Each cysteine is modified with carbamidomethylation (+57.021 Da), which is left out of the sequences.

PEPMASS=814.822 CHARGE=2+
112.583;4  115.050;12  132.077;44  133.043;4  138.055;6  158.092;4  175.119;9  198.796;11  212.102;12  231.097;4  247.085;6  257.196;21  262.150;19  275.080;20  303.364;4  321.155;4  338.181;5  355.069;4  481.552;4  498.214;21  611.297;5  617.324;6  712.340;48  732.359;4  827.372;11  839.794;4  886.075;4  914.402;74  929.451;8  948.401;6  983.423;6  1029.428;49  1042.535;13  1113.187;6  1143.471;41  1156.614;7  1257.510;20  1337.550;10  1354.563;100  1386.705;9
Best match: NCPNNN[Deamidated]SDTLCYR
How sure: almost certain
Calculated monoisotopic mass: 1627.6355 Da; Source protein: Putative cellular nucleic acid binding protein (A0A3Q0KTT1); Residues: 128-140; Taxon: Schistosoma mansoni; Neutral mass: 1627.629 Da; Order taken from the database: N1-C2
Ion assignments: 133.043 imm C(cam); 158.092 y1-NH3; 175.119 y1; 212.102 int. PN; 247.085 a2; 275.080 b2; 321.155 y2-NH3; 338.181 y2; 498.214 y3; 611.297 y4; 712.340 y5; 827.372 y6; 914.402 y7; 1029.428 y8; 1143.471 y9; 1257.510 y10; 1337.550 y11-NH3; 1354.563 y11

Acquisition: Species of origin: Schistosoma mansoni. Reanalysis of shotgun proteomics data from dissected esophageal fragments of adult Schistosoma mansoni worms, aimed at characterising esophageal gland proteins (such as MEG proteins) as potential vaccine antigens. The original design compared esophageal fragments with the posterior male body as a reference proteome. Sample conditions: material: esophageal fragment of adult worm; time: adult, 45 days after mouse infection. Proteins were proteolysed with trypsin. What were the spectra measured on? Q Exactive HF.